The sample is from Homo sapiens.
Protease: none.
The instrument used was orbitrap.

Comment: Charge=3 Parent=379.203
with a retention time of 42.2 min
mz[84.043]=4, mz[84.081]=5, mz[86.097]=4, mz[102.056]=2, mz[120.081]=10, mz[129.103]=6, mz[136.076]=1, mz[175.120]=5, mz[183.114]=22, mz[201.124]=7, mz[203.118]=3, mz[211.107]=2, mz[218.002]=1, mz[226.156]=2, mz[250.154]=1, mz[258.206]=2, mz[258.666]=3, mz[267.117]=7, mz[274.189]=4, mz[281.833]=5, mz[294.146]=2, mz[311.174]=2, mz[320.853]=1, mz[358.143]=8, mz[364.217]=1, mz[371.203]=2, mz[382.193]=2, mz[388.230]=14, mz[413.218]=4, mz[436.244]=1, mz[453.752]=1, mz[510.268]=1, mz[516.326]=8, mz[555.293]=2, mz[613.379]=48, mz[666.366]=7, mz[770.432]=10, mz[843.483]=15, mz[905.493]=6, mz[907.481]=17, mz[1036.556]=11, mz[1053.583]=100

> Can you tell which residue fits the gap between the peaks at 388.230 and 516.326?
Observed 128.096, residue mass 128.095, matched to lysine (K).

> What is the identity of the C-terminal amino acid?
Arginine (R).

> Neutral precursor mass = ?
1134.587 Da, i.e. (m/z − 1.00728) × 3.

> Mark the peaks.
175.120 y1; 274.189 y2; 388.230 y3; 516.326 y4; 258.666 y4^2; 613.379 y5; 907.481 y7; 371.203 y3-NH3; 250.154 y4-NH3^2; 843.483 y7-CH4SO; 211.107 b2-H2O; 358.143 b3-H2O; 102.056 a1; 201.124 a2; 84.043 immonium E-H2O; 84.081 immonium K-NH3; 120.081 immonium F

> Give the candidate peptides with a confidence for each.
EVM(+15.99)FPKNVR
Probability: 99%

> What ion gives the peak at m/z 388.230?
The signal at m/z 388.230 corresponds to y3, namely the last 3 residues (NVR), charge 1+.